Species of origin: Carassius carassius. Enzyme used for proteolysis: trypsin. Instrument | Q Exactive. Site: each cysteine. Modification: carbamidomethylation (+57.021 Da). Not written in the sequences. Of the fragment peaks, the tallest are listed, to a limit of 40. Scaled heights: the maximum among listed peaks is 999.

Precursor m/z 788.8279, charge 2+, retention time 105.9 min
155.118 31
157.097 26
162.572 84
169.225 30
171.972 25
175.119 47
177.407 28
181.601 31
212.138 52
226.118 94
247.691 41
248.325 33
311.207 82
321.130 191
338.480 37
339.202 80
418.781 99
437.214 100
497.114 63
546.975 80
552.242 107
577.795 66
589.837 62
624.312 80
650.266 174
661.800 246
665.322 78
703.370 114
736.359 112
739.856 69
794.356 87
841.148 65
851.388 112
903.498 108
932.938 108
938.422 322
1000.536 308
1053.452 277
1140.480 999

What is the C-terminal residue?
R = arginine.

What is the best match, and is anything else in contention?
VGS[+79.9663]ISDSDALDFDR
Confidence: 0.99
Not ruled out: none close

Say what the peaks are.
175.12 = y1, 437.21 = y3, 552.24 = y4, 665.32 = y5, 736.36 = y6, 851.39 = y7, 938.42 = y8, 1053.45 = y9, 1140.48 = y10, 157.10 = b2, 661.80 = y12-H3PO4 2+, 226.12 = b3-H3PO4, 339.20 = b4-H3PO4

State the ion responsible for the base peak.
The ion y10 accounts for m/z 1140.480: the last 10 residues (SDSDALDFDR), charge 1+.

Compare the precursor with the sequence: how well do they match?
The m/z should be 788.8300 in theory, so the error is -2.6 ppm.